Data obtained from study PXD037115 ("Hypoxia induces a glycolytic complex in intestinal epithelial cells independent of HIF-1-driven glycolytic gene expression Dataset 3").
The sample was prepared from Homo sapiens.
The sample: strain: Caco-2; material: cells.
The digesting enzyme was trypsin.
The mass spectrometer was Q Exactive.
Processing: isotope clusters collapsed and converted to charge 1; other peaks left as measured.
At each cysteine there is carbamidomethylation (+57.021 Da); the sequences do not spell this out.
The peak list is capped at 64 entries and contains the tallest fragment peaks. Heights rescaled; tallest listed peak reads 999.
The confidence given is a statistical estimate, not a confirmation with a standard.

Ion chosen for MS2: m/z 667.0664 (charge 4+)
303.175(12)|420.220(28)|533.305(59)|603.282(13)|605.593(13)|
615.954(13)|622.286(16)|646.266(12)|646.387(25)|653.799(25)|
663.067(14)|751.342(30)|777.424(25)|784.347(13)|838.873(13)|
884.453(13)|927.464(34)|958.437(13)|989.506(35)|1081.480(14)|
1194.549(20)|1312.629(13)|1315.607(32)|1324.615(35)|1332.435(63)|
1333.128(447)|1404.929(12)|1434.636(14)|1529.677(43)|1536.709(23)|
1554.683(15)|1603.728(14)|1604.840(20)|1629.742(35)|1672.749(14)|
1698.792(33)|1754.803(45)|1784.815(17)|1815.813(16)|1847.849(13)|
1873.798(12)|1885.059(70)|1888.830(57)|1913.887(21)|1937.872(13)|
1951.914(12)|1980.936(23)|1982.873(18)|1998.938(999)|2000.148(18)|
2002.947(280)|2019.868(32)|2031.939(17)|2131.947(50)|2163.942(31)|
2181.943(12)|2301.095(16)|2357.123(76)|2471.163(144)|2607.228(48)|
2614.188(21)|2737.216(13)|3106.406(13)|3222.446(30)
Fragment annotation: none
Proposed sequence: no peptide assigned